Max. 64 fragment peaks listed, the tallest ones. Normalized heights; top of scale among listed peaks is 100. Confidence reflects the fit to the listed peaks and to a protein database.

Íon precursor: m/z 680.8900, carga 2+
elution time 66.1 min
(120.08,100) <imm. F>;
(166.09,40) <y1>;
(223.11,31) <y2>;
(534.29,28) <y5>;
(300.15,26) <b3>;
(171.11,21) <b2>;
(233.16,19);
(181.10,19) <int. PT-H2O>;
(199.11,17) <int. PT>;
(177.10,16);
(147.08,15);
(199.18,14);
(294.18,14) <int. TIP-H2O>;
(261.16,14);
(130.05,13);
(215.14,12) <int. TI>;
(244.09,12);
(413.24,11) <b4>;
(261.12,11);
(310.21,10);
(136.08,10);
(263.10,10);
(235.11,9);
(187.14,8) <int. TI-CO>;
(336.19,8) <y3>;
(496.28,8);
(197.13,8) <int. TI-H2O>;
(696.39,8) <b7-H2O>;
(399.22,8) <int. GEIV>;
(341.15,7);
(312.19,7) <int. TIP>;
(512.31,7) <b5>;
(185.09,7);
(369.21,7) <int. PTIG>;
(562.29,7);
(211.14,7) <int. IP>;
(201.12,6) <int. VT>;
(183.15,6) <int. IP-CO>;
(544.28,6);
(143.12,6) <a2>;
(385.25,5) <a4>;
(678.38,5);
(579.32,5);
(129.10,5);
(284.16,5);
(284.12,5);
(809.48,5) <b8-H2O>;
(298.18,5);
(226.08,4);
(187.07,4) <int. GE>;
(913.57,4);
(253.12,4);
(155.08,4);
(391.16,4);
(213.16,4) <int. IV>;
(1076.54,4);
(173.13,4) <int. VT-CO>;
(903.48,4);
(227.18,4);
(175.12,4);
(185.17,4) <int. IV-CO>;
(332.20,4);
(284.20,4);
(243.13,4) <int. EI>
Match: LGEIVTTIPTIGF, 0.99
Chemical formula: C64H105N13O19; Mass error: +0.4 ppm; Share of listed intensity explained: 62%; Bonds covered: 8 of 12; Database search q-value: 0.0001; Measured neutral mass: 1359.765 Da

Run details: The sample material stems from Mus musculus. The protease used was trypsin. Mass spectrometer: Q Exactive HF. Fragmentation method: HCD.